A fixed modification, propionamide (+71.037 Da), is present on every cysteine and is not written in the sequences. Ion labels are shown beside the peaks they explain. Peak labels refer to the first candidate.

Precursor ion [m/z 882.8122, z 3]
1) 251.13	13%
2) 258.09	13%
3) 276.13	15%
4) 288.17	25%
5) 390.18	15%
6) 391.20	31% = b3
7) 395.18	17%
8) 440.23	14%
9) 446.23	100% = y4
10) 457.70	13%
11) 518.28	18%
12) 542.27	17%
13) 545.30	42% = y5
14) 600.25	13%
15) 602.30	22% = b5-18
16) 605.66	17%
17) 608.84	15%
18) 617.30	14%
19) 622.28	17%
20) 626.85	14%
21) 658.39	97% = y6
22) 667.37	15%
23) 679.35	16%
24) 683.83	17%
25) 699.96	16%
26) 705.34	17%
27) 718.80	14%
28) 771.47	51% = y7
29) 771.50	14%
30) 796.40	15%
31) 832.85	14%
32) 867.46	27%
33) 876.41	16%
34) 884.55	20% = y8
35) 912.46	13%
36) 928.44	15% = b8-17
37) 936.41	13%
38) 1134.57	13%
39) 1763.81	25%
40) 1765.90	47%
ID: NLYTQPVEAVLEEIYLLIVPSSR 90%
Modified residues: none
Calculated monoisotopic mass: 2645.4316 Da
Mass error: -6.4 ppm
Share of listed intensity explained: 41%
Backbone bonds with an ion: 6 of 22
Protein match: Intermembrane lipid transfer protein VPS13A (VPS13A, Q96RL7)
Species: Homo sapiens
Neutral mass: 2645.415 Da
Order taken from the database: N1-Y3, T4-Y15, P20-R23

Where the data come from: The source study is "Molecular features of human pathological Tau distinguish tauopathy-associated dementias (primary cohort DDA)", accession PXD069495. The sample material stems from Homo sapiens. Sample conditions: material: cerebral cortex; clinical group: Alzheimer disease; extract: sarkosyl-insoluble fraction. Protease for the digest: trypsin. Data were collected on timsTOF Pro.